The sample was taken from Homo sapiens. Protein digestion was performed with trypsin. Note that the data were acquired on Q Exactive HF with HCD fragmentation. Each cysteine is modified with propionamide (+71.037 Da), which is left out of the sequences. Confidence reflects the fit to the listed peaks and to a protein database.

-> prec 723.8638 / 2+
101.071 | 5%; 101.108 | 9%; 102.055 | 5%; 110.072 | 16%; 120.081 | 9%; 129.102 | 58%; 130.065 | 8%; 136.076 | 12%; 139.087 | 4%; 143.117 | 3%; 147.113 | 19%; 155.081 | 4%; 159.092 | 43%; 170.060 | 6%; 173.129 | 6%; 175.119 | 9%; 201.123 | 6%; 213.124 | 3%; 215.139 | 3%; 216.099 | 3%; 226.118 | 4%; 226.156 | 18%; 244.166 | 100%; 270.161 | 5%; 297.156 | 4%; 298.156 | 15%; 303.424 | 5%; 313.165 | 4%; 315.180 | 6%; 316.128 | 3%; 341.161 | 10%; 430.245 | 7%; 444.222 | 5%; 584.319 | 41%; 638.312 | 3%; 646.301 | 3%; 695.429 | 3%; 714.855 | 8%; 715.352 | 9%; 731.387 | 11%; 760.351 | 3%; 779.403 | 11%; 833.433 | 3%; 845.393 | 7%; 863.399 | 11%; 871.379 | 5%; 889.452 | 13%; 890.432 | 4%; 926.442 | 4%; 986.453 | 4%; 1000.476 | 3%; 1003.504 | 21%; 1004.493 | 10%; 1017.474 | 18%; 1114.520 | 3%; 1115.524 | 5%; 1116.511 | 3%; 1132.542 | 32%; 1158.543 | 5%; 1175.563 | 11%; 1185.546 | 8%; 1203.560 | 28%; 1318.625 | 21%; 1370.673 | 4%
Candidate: KWENGTFPGWPK
Certainty: 0.99
Monoisotopic mass: 1445.7092 Da | Share of listed intensity explained: 76% | Organism: Homo sapiens | Observed mass: 1445.713 Da | Stretches of unproven order: G5-T6, P8-G9
Interpreted peaks: 244.166: y2 | 129.102: y1-H2O | 159.092: imm W | 584.319: y5 | 1132.542: y10 | 1203.560: b10 | 1003.504: y9 | 1318.625: y11 | 147.113: y1 | 226.156: y2-H2O | 1017.474: b9 | 298.156: b2-NH3 | 889.452: y8 | 731.387: y6 | 863.399: b7 | 1175.563: a10 | 341.161: int PGW | 715.352: precursor-NH3++ | 120.081: imm F | 101.108: a1 | 714.855: precursor-H2O++ | 1185.546: b10-H2O | 430.245: y3 | 845.393: b7-H2O | 315.180: b2 | 102.055: imm E | 1115.524: y10-NH3 | 444.222: b3 | 155.081: int PG | 1114.520: y10-H2O | 316.128: int WE